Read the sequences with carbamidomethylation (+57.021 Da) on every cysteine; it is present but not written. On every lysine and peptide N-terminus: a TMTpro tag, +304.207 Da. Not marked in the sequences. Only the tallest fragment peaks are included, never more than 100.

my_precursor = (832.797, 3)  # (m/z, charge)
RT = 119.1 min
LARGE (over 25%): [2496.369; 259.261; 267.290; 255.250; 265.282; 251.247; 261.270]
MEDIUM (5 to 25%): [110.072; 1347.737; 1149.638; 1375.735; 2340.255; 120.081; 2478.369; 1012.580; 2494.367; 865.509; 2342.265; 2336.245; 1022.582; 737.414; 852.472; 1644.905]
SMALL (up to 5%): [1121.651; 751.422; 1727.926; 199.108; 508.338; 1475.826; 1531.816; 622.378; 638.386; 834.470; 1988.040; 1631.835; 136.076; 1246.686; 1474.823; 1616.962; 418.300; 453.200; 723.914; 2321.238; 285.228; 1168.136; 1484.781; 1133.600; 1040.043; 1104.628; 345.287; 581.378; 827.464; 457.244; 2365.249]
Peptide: LYGVQFHPEVGLTENGK
Reliability: very high, 99%
PTMs: only the fixed ones
Calculated monoisotopic mass: 2495.3670 Da
Share of listed intensity explained: 48%
Neutral mass: 2495.369 Da
Residues the ladder does not order: Y2-G3, V4-Q5, G16-K17
Assignments:
| m/z | ion |
|---|---|
| 110.072 | imm H |
| 120.081 | imm F |
| 136.076 | imm Y |
| 418.300 | b1+ |
| 508.338 | y2+ |
| 622.378 | y3+ |
| 638.386 | b3+ |
| 751.422 | y4+ |
| 834.470 | y5-H2O+ |
| 852.472 | y5+ |
| 865.509 | b5+ |
| 1012.580 | b6+ |
| 1022.582 | y7+ |
| 1040.043 | y16++ |
| 1104.628 | y8-NH3+ |
| 1121.651 | y8+ |
| 1149.638 | b7+ |
| 1246.686 | b8+ |
| 1347.737 | y10+ |
| 1375.735 | b9+ |
| 1474.823 | b10+ |
| 1475.826 | b10+ isotope |
| 1484.781 | y11+ |
| 1531.816 | b11+ |
| 1644.905 | b12+ |
| 1727.926 | b13-H2O+ |
| 2496.369 | p+ |

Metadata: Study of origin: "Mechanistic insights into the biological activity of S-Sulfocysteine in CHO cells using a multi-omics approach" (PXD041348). The biological source of the sample is Cricetulus griseus. Sample details: run type: fraction series; strain: CHO-K1 GS; material: cells; extract: tryptic peptides, high pH reversed-phase fraction; fraction: fraction 3. Cleaved with trypsin. The peptides were measured on timsTOF Pro.